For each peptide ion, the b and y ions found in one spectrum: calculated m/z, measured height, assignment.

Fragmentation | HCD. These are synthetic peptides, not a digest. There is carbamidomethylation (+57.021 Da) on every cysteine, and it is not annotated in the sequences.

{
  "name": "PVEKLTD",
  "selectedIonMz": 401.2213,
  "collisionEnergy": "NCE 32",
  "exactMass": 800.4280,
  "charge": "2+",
  "peaks": [[134.04, 41, "y1"], [197.13, 90, "b2"], [235.09, 91, "y2"], [326.17, 55, "b3"], [334.70, 15, "b6(2+)"], [348.18, 15, "y3"], [454.27, 73, "b4"], [476.27, 75, "y4"], [567.35, 22, "b5"], [605.31, 100, "y5"], [704.38, 89, "y6"]]
}

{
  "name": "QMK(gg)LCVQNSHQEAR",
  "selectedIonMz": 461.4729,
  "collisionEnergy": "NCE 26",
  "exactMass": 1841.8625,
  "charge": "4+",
  "peaks": [[175.12, 9, "y1"], [246.16, 20, "y2"], [260.11, 7, "b2"], [308.17, 5, "b4(2+)"], [320.66, 7, "y5(2+)"], [323.82, 2, "y8(3+)"], [356.84, 4, "y9(3+)"], [364.18, 10, "y6(2+)"], [375.20, 8, "y3"], [388.18, 4, "b5(2+)"], [410.19, 16, "y10(3+)"], [421.20, 40, "y7(2+)"], [447.88, 3, "y11(3+)"], [485.23, 95, "y8(2+)"], [502.24, 3, "b3"], [503.26, 20, "y4"], [528.60, 19, "y12(3+)"], [534.76, 100, "y9(2+)"], [572.28, 12, "y13(3+)"], [614.78, 77, "y10(2+)"], [640.32, 11, "y5"], [671.32, 12, "y11(2+)"], [727.35, 12, "y6"], [775.36, 3, "b5"], [841.39, 15, "y7"], [969.45, 5, "y8"]]
}

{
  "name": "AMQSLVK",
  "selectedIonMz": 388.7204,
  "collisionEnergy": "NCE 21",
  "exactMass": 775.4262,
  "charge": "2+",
  "peaks": [[147.11, 9, "y1"], [203.08, 25, "b2"], [246.18, 5, "y2"], [287.68, 3, "y5(2+)"], [331.14, 3, "b3"], [353.20, 19, "y6(2+)"], [359.27, 2, "y3"], [446.30, 20, "y4"], [531.26, 2, "b5"], [574.36, 100, "y5"], [630.33, 1, "b6"], [705.40, 17, "y6"]]
}

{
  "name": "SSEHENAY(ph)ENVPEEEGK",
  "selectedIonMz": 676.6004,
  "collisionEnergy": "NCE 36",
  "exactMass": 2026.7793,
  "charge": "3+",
  "peaks": [[147.11, 4, "y1"], [175.07, 9, "b2"], [204.13, 13, "y2"], [333.18, 10, "y3"], [344.66, 23, "y6(2+)"], [441.17, 7, "b4"], [462.22, 16, "y4"], [499.67, 7, "b8(2+)"], [564.19, 3, "b9(2+)"], [570.22, 10, "b5"], [591.26, 14, "y5"], [670.74, 5, "b11(2+)"], [684.26, 14, "b6"], [688.31, 100, "y6"], [755.30, 38, "b7"], [787.38, 6, "y7"], [901.43, 3, "y8"], [998.33, 19, "b8"], [1030.47, 1, "y9"], [1127.37, 14, "b9"], [1241.41, 16, "b10"]]
}

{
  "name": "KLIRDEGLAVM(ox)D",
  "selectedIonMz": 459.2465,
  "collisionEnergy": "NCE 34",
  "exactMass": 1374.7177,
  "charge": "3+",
  "peaks": [[134.04, 28, "y1"], [281.08, 25, "y2"], [378.22, 1, "b6(2+)"], [380.15, 1, "y3"], [406.73, 5, "b7(2+)"], [463.28, 32, "b8(2+)"], [498.80, 100, "b9(2+)"], [511.37, 1, "b4"], [548.33, 21, "b10(2+)"], [626.40, 1, "b5"], [812.46, 3, "b7"], [925.55, 6, "b8"], [996.58, 25, "b9"], [1095.65, 1, "b10"]]
}

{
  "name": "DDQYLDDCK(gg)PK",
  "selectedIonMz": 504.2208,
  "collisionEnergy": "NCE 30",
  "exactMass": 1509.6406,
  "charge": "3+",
  "peaks": [[147.11, 28, "y1"], [231.06, 53, "b2"], [244.17, 100, "y2"], [323.67, 7, "y4(2+)"], [359.12, 48, "b3"], [381.18, 4, "y5(2+)"], [438.70, 9, "y6(2+)"], [486.30, 35, "y3"], [495.24, 17, "y7(2+)"], [522.18, 22, "b4"], [576.77, 11, "y8(2+)"], [635.27, 8, "b5"], [646.33, 35, "y4"], [761.36, 45, "y5"], [876.39, 84, "y6"], [989.47, 23, "y7"], [1152.54, 4, "y8"]]
}